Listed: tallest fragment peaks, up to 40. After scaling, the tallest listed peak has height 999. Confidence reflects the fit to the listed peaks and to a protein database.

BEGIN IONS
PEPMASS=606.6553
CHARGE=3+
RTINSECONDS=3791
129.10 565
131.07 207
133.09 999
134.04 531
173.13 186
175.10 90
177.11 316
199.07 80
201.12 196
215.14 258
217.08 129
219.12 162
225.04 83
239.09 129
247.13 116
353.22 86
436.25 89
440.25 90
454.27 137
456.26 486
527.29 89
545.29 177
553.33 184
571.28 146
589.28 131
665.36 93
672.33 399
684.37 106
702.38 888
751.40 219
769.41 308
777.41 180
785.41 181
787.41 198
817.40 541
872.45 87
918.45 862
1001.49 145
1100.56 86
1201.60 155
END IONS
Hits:
- EIKTVESITDIRADID, probability 0.90
Modifications: none
Molecular formula: C77H132N20O30
Matched intensity: 61%
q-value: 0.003
From protein: Lysosome-associated membrane glycoprotein 1 (LAMP1, P11279)
Position in protein: 135-150
Neutral mass: 1816.944 Da
Fragment ions:
mz,ion
134.04,y1
173.13,internal-TV-CO
177.11,b3-H2O^2
199.07,internal-ES-H2O
201.12,internal-TV
215.14,a2
217.08,internal-ES
247.13,y2
353.22,b3-H2O
454.27,b4-H2O
456.26,internal-DIRA
553.33,b5-H2O
571.28,y5-H2O
589.28,y5
684.37,y6-H2O
702.38,y6
769.41,b7-H2O
777.41,b14-H2O^2
787.41,b7
817.40,y7
918.45,y8
1100.56,y10-H2O

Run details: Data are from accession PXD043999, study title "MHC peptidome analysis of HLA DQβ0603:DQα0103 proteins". The sample was obtained from Homo sapiens. Conditions of this sample: material: EBV-transformed B cell line, HLA-DQ peptidome. Prep note: protease digestion skipped. These are HCD spectra acquired on Q Exactive.